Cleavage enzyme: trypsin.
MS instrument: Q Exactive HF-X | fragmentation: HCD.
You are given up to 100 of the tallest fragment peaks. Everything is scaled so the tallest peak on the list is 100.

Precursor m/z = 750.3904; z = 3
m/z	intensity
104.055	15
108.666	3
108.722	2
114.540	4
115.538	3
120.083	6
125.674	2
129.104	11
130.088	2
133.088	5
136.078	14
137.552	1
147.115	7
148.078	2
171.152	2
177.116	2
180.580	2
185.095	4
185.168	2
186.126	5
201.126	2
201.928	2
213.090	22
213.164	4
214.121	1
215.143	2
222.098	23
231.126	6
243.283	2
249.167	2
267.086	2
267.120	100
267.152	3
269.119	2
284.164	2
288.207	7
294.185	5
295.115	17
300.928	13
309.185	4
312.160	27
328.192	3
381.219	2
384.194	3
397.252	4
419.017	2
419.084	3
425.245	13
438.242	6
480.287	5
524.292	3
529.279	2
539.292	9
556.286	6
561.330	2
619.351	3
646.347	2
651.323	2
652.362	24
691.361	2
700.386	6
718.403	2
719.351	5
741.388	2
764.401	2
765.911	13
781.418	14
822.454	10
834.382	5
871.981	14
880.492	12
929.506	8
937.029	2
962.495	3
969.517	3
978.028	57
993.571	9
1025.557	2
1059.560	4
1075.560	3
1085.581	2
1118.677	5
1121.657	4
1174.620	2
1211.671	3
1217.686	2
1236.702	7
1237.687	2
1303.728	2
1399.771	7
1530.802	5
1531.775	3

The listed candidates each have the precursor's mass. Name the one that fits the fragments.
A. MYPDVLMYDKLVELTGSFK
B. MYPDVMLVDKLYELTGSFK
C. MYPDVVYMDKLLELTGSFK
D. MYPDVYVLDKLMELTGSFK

Answer: A
b and y ions with a match: 22 for A, 16 for B, 14 for C and 14 for D.

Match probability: 99%
Assigned peaks: 267.120 [a2], 978.028 [y17(2+)], 312.160 [internal-PDV], 213.090 [internal-PD], 295.115 [b2], 104.055 [M immonium], 136.078 [Y immonium], 781.418 [y7], 871.981 [y15(2+)], 765.911 [y13(2+)], 425.245 [internal-PDVL], 880.492 [y8], 129.104 [y1-H2O], 822.454 [y14(2+)], 993.571 [y9], 539.292 [y5], 929.506 [y16(2+)], 1236.702 [y11], 1399.771 [y12], 147.115 [y1], 120.083 [F immonium], 556.286 [internal-PDVLM], 700.386 [y12(2+)], 438.242 [y4], 294.185 [y2], 719.351 [b6], 1530.802 [y13], 213.164 [internal-VL], 1121.657 [y10], 185.095 [internal-PD-CO], 1059.560 [y18(2+)], 969.517 [y17-NH3(2+)], 328.192 [internal-DVL], 764.401 [y7-NH3], 185.168 [internal-VL-CO], 691.361 [a6], 561.330 [y10(2+)], 381.219 [y3], 130.088 [y1-NH3], 215.143 [internal-LT]